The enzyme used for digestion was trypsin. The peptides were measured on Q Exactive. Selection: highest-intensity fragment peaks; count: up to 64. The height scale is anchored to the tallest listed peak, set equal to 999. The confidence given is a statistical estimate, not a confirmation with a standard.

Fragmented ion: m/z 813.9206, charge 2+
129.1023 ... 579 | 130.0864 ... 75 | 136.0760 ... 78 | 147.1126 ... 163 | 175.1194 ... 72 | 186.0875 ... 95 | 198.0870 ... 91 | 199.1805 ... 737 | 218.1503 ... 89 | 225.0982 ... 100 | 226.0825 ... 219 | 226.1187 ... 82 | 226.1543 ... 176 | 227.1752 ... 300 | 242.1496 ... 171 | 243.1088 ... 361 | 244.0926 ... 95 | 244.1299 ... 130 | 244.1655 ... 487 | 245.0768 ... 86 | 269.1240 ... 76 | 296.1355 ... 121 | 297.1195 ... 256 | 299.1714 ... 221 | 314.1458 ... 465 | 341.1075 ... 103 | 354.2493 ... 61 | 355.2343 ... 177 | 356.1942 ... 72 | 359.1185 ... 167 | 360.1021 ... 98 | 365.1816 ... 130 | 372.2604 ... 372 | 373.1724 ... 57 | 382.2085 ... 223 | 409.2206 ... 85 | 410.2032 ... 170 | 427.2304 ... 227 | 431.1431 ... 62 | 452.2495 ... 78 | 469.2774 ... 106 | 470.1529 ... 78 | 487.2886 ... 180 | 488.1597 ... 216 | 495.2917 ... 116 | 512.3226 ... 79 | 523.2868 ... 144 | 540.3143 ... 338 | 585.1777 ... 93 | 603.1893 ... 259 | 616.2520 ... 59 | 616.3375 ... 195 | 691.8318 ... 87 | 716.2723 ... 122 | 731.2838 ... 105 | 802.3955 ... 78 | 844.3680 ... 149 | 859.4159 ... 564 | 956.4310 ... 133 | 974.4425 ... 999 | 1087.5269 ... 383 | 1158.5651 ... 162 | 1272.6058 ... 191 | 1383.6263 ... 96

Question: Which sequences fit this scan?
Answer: LIQNAIN[Deamidated]GADEDKPK, 99%

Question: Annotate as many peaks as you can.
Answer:
129.1023,y1-H2O+
130.0864,y1-NH3+
147.1126,y1+
186.0875,int NA
199.1805,a2+
226.1543,y2-H2O+
227.1752,b2+
242.1496,int IQ
243.1088,int QN
244.0926,int N[Deamidated]GA
244.1299,int DK
244.1655,y2+
245.0768,int DE
299.1714,int NAI
314.1458,int QNA
354.2493,y3-H2O+
355.2343,b3+
356.1942,int IQN
359.1185,int N[Deamidated]GAD
360.1021,int DED
372.2604,y3+
373.1724,int EDK
427.2304,int IQNA
431.1431,int ADED
452.2495,b4-NH3+
469.2774,b4+
487.2886,y4+
512.3226,a5+
523.2868,b5-NH3+
540.3143,b5+
691.8318,y13-H2O++
802.3955,y7+
859.4159,y8+
956.4310,y9-H2O+
974.4425,y9+
1087.5269,y10+
1158.5651,y11+
1272.6058,y12+